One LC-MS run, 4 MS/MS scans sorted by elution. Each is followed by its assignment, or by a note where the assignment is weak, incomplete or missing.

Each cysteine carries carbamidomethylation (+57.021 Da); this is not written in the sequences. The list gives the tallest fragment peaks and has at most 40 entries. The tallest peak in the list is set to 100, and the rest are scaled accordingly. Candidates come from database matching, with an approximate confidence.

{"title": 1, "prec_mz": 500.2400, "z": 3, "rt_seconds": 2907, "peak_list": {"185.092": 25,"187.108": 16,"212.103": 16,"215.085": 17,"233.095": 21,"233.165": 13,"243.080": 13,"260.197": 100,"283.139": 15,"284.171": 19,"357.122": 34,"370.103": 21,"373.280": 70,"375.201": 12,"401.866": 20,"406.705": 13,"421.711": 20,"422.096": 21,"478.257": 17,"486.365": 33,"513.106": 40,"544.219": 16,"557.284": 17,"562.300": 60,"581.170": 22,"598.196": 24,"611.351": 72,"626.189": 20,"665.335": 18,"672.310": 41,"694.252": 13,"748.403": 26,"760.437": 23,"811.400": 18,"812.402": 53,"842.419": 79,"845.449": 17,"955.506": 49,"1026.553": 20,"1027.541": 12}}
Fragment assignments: y7 = 842.419; y10 2+ = 562.300; y8 = 955.506; y5 = 672.310; a2 = 233.095; y9 = 1026.553; y7 2+ = 421.711; y2 = 284.171; y4 = 557.284; y8 2+ = 478.257; b2-H2O = 243.080; y10 3+ = 375.201
Best candidate: EMN[+0.9840]PALGIDCLHK (70%); EMNPALGIDCLHK at M+1 (25%)
Either deamidation, or the instrument picked a heavier isotope.

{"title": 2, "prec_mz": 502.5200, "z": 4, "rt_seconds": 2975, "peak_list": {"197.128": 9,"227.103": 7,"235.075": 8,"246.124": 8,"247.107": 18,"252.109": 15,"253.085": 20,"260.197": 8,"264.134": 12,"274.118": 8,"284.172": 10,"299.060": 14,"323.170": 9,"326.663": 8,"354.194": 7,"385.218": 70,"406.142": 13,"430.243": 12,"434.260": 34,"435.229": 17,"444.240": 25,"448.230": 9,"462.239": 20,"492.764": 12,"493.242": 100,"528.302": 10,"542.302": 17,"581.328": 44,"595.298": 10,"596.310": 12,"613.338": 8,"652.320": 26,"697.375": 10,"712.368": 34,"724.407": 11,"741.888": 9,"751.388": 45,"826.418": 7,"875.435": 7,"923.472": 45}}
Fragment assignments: b3 = 385.218; y7 = 923.472; b12 2+ = 712.368; b7 2+ = 444.240; y7 2+ = 462.239; b9 2+ = 542.302; b7-H2O 2+ = 435.229; b8 2+ = 492.764; b5 = 596.310; b6 = 724.407; y5 = 697.375; y2 = 284.172; b6-NH3 2+ = 354.194; y6 = 826.418
Best candidate: RLDPNKYPVPENWLHK at M+1 (90%)
Molecular formula: C93H140N26O24

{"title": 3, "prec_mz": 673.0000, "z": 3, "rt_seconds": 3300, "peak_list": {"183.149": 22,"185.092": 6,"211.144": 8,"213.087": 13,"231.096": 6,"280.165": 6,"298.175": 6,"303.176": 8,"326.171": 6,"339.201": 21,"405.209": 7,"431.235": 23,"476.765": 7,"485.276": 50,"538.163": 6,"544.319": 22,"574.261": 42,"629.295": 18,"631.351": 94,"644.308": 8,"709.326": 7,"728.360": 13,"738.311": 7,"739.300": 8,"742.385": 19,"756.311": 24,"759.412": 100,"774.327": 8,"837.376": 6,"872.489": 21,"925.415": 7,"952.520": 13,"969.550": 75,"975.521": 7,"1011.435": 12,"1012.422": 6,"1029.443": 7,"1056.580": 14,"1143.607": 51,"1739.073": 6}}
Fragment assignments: y6 = 759.412; y5 = 631.351; y8 = 969.550; y10 = 1143.607; y8 2+ = 485.276; b7-H2O = 756.311; y3 = 431.235; y4 = 544.319; internal PL-CO = 183.149; y7 = 872.489; internal PLQ = 339.201; y6-NH3 = 742.385; y9 = 1056.580; b2-H2O = 213.087; y8-NH3 = 952.520; y2 = 303.176; internal PL = 211.144; b7 = 774.327; y8-NH3 2+ = 476.765; b10-H2O = 1029.443; b3-H2O = 326.171; internal SPL-H2O = 280.165; internal SPL = 298.175; internal SP = 185.092; b2 = 231.096
Best candidate: ETIDNNSVSSPLQSLQQR at M+1 (90%)
Molecular formula: C82H138N26O33

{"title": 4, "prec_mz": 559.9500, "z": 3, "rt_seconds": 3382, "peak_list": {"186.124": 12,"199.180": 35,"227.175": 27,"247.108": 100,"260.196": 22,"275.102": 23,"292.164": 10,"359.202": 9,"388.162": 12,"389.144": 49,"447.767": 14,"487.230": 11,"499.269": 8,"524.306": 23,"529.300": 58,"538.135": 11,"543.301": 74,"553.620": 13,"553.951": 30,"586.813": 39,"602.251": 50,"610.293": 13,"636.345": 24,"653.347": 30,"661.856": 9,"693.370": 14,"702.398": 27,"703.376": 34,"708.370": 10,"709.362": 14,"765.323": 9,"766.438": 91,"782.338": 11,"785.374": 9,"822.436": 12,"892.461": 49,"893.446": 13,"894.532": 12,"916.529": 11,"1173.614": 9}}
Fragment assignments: y6 = 766.438; y8 2+ = 529.300; b5-H2O = 602.251; b3-NH3 = 389.144; y9 2+ = 586.813; y5 = 653.347; p-NH3 3+ = 553.951; y10 2+ = 636.345; y4 = 524.306; b2-NH3 = 275.102; y2 = 260.196; y7 2+ = 447.767; y11 2+ = 693.370; p-H2O 3+ = 553.620; b3-H2O = 388.162; y7 = 894.532; b4-H2O = 487.230; internal YK = 292.164; b6-H2O = 765.323
Best candidate: QYNVDYKLETYLK at M+1 (85%)
Molecular formula: C78H117N17O24

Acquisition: Sample from Homo sapiens. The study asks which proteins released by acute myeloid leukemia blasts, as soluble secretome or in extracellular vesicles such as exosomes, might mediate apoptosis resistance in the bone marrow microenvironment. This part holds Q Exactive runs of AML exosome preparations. The sample: material: exosomes (extracellular vesicles) from AML blasts; clinical group: acute myeloid leukemia; method: LC-MS/MS, Q Exactive. Digest: trypsin. The experiment used HCD for fragmentation.